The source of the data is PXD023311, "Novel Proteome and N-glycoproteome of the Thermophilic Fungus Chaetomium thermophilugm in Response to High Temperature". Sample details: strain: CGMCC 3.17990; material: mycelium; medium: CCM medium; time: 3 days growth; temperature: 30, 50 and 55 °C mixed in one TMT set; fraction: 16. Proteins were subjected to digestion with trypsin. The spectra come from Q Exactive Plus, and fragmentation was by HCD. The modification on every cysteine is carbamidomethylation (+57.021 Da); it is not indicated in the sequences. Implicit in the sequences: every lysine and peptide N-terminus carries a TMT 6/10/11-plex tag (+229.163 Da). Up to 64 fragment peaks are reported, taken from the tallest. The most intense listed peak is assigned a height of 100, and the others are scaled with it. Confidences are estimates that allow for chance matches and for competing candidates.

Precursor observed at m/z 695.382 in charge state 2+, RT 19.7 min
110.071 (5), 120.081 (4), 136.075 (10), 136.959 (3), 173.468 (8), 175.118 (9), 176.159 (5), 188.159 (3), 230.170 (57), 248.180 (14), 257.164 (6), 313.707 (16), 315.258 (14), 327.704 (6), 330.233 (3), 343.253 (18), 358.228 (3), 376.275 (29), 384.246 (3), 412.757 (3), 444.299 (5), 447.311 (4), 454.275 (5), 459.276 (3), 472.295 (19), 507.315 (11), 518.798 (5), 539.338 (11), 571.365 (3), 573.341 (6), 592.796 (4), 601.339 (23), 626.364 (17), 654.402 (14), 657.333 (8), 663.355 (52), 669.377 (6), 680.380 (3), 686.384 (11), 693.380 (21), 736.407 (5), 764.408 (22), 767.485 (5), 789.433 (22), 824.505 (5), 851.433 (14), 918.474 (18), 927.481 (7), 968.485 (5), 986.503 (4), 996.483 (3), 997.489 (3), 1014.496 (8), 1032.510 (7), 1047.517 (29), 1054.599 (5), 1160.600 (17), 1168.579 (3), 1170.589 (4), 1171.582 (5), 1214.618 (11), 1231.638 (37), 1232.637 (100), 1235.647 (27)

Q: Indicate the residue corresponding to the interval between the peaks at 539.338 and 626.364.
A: The gap comes to 87.026. The residue that fits is serine (S), residue mass 87.032.

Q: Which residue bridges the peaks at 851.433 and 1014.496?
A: Observed 163.063, residue mass 163.063, matched to tyrosine (Y).

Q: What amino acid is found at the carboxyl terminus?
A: Lysine, K.

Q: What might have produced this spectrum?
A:
- LEEYSYK 0.99

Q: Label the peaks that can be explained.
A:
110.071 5 n/a
120.081 4 n/a
136.075 10 imm Y
136.959 3 n/a
173.468 8 n/a
175.118 9 n/a
176.159 5 n/a
188.159 3 n/a
230.170 57 cleaved tag
248.180 14 n/a
257.164 6 n/a
313.707 16 n/a
315.258 14 a1
327.704 6 n/a
330.233 3 n/a
343.253 18 b1
358.228 3 n/a
376.275 29 y1
384.246 3 n/a
412.757 3 n/a
444.299 5 a2
447.311 4 n/a
454.275 5 n/a
459.276 3 n/a
472.295 19 b2
507.315 11 n/a
518.798 5 n/a
539.338 11 y2
571.365 3 n/a
573.341 6 a3
592.796 4 n/a
601.339 23 b3
626.364 17 y3
654.402 14 n/a
657.333 8 n/a
663.355 52 n/a
669.377 6 n/a
680.380 3 n/a
686.384 11 prec-H2O 2+
693.380 21 n/a
736.407 5 a4
764.408 22 b4
767.485 5 n/a
789.433 22 y4
824.505 5 n/a
851.433 14 b5
918.474 18 y5
927.481 7 n/a
968.485 5 n/a
986.503 4 a6
996.483 3 b6-H2O
997.489 3 b6-H2O isotope
1014.496 8 b6
1032.510 7 n/a
1047.517 29 y6
1054.599 5 n/a
1160.600 17 n/a
1168.579 3 n/a
1170.589 4 n/a
1171.582 5 n/a
1214.618 11 n/a
1231.638 37 n/a
1232.637 100 n/a
1235.647 27 n/a